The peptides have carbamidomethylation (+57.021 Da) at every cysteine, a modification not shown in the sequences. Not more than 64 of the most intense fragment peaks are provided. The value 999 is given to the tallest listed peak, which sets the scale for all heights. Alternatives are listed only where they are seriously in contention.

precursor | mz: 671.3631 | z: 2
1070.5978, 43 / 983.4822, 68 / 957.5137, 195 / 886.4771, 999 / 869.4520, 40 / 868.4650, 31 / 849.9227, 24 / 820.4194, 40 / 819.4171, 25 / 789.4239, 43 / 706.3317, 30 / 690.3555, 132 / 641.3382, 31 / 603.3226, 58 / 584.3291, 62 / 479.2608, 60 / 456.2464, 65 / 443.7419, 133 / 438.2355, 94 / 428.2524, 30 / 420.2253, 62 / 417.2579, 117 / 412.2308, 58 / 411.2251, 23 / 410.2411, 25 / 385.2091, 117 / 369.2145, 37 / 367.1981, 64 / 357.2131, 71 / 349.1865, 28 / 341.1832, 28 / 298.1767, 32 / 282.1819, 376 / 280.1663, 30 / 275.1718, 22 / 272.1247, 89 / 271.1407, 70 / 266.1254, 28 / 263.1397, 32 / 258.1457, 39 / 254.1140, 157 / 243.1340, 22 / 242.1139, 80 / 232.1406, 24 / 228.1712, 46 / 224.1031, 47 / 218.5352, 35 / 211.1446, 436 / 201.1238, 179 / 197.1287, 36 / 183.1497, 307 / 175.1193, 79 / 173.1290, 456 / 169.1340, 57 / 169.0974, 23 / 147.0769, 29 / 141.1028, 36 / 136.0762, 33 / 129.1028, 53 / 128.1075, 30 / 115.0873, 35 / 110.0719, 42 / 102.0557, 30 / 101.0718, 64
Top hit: SSPLAPVSGEK[GG]R
Reliability: very strong
Chemical formula: C56H96N18O20 | Calculated mass: 1340.7048 Da | Precursor mass error: +5.1 ppm | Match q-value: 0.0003 | Measured neutral mass: 1340.712 Da | Order taken from the database: G9-E10
Assignments: 175.1193 -> y1 +R; 417.2579 -> y2 +K[GG]; 603.3226 -> y4 +GE; 690.3555 -> y5 +S; 789.4239 -> y6 +V; 886.4771 -> y7 +P; 443.7419 -> y7²⁺; 957.5137 -> y8 +A; 479.2608 -> y8²⁺; 1070.5978 -> y9 +L; 584.3291 -> y10²⁺ +P; 272.1247 -> b3 +SSP; 385.2091 -> b4 +L; 456.2464 -> b5 +A; 868.4650 -> y7-H2O; 869.4520 -> y7-NH3; 254.1140 -> b3-H2O; 367.1981 -> b4-H2O; 438.2355 -> b5-H2O; 147.0769 -> a2; 357.2131 -> a4; 428.2524 -> a5; 141.1028 -> AP-CO internal; 169.0974 -> AP internal; 169.1340 -> PV-CO internal; 183.1497 -> PL-CO internal; 197.1287 -> PV internal; 211.1446 -> PL internal; 280.1663 -> SPL-H2O internal; 282.1819 -> PLA internal; 298.1767 -> SPL internal; 341.1832 -> PVSG internal; 369.2145 -> SPLA internal; 102.0557 -> Imm-E

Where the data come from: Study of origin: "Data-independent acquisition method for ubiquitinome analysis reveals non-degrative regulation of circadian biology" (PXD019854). The sample was prepared from Homo sapiens. Experimental condition: strain: U2OS; material: cells; treatment: MG132 (proteasome inhibitor); dose: 10 µM; time: 4 h; medium: DMEM with 10% fetal bovine serum; extract: diGly (K-ε-GG) antibody enrichment; fraction: pool P2. Digestion of the proteins employed trypsin. These are HCD spectra acquired on Q Exactive.